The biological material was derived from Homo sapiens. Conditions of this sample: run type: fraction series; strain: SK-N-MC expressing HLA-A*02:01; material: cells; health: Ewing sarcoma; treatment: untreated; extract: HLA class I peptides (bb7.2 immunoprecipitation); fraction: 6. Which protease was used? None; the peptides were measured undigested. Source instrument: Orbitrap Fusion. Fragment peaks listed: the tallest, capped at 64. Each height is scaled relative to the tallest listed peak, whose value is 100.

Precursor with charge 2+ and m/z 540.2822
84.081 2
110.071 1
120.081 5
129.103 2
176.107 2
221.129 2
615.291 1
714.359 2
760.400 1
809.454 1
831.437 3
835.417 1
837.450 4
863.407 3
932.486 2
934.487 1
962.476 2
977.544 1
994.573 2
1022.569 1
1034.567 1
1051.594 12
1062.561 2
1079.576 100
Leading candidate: FTADKYHVV 90%
Theoretical neutral mass: 1078.5447 Da; Matched intensity: 14%; Bonds covered: 5 of 8; Taxon: Homo sapiens; Order taken from the database: D4-H7
Identified fragments: Imm-K-NH3 at 84.08; Imm-H at 110.07; Imm-F at 120.08; a2 at 221.13; y6 at 760.40; y7 at 831.44; a7 at 835.42; b7 at 863.41; y8 at 932.49; b8 at 962.48